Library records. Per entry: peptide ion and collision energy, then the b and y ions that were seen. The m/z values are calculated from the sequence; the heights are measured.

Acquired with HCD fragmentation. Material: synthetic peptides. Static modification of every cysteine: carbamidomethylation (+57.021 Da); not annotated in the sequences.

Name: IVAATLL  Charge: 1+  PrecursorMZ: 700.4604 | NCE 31
213.1598 39 b2
245.1860 16 y2
284.1969 32 b3
346.2336 12 y3
355.2340 30 b4
417.2708 12 y4
456.2816 86 b5
488.3079 18 y5
569.3657 100 b6

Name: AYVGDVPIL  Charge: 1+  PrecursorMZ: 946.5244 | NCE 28
235.1077 17 b2
245.1860 7 y2
334.1761 22 b3
342.2387 100 y3
391.1976 4 b4
441.3072 8 y4
506.2245 59 b5
605.2930 38 b6
702.3457 4 b7
712.4240 4 y7
815.4298 7 b8

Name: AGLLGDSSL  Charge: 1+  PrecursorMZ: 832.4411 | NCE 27
242.1499 67 b3
355.2340 44 b4
412.2554 29 b5
421.1929 10 y4
478.2144 77 y5
527.2824 99 b6
591.2985 96 y6
614.3144 100 b7
701.3464 90 b8
704.3825 26 y7

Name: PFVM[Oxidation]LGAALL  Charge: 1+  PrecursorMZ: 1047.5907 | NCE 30
245.1284 42 b2
344.1969 54 b3
444.2816 2 y5
491.2323 100 b4
557.3657 3 y6
604.3163 42 b5
661.3378 19 b6
732.3749 41 b7
803.4120 47 b8
916.4961 14 b9

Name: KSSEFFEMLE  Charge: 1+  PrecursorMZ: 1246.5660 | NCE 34
216.1343 10 b2
261.1445 9 y2
303.1663 6 b3
392.1850 5 y3
432.2089 35 b4
579.2773 69 b5
668.2960 6 y5
726.3457 72 b6
855.3883 100 b7
986.4288 87 b8
1099.5128 62 b9

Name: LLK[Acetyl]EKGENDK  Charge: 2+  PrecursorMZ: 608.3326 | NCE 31
147.1128 17 y1
227.1754 17 b2
262.1397 11 y2
376.1827 12 y3
397.2809 31 b3
495.2485 100 y8^2
505.2253 3 y4
526.3235 9 b4
535.2798 2 b9^2
551.7906 79 y9^2
562.2467 36 y5
654.4185 2 b5
690.3417 32 y6
711.4399 2 b6
819.3843 48 y7
840.4825 6 b7
954.5255 4 b8
989.4898 63 y8
1069.5524 11 b9
1102.5739 8 y9

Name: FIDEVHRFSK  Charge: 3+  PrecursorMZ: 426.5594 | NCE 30
147.1128 68 y1
234.1448 6 y2
261.1598 8 b2
337.6903 14 y5^2
381.2133 5 y3
387.2245 25 y6^2
451.7458 20 y7^2
509.2592 100 y8^2
537.3143 13 y4
565.8013 55 y9^2
674.3733 35 y5
773.4417 14 y6
902.4843 6 y7
1017.5112 5 y8

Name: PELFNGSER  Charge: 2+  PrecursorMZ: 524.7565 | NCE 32
175.1190 10 y1
227.1026 76 b2
304.1616 1 y2
340.1867 23 b3
391.1936 2 y3
448.2150 15 y4
487.2551 3 b4
562.2579 35 y5
709.3264 68 y6
822.4105 100 y7
951.4531 52 y8